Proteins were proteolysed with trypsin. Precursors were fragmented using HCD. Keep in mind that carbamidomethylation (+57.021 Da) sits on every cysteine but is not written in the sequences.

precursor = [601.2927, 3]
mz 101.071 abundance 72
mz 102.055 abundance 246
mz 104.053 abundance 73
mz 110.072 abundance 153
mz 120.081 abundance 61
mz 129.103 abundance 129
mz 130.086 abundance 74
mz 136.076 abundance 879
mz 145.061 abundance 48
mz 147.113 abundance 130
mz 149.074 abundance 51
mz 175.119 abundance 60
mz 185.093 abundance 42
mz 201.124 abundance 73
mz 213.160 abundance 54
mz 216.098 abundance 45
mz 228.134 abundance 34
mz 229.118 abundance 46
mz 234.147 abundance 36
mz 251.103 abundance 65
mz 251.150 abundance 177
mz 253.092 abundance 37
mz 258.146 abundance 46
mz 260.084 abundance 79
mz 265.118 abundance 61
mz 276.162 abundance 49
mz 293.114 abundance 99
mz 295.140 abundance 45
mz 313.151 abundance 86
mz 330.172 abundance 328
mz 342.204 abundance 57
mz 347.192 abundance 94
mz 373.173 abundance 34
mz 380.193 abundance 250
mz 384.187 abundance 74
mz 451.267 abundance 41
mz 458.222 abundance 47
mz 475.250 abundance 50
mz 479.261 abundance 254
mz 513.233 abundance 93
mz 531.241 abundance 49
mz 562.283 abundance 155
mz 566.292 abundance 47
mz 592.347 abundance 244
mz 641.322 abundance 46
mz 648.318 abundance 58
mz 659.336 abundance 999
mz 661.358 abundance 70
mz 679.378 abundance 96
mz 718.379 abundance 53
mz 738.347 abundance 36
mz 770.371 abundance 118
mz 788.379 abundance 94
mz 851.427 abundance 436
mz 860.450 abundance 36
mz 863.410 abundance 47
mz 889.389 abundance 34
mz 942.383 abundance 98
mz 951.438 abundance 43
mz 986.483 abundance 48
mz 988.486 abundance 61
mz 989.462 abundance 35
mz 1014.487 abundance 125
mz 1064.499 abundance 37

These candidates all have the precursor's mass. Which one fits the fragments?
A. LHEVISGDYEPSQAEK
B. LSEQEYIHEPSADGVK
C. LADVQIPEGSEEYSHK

The answer is A, LHEVISGDYEPSQAEK. Totals of matched b and y ions: 15 for A, 5 for B and 1 for C.

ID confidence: 99%
Fragment annotation: 101.071 = imm(Q), 102.055 = imm(E), 110.072 = imm(H), 129.103 = y1-H2O, 130.086 = y1-NH3, 136.076 = imm(Y), 145.061 = SG internal, 147.113 = y1, 185.093 = PS internal, 201.124 = IS internal, 213.160 = VI internal, 216.098 = SQ internal, 229.118 = EV internal, 251.150 = b2, 258.146 = y2-H2O, 265.118 = YE-CO internal, 293.114 = YE internal, 295.140 = PSQ-H2O internal, 313.151 = PSQ internal, 330.172 = y6(2+), 342.204 = EVI internal, 347.192 = y3, 373.173 = ISGD internal, 380.193 = b3, 384.187 = PSQA internal, 451.267 = a4, 458.222 = y4-NH3, 475.250 = y4, 479.261 = b4, 513.233 = PSQAE internal, 562.283 = y5, 592.347 = b5, 641.322 = y6-H2O, 659.336 = y6, 679.378 = b6, 770.371 = y7-H2O, 788.379 = y7, 851.427 = b8, 951.438 = y8, 1014.487 = b9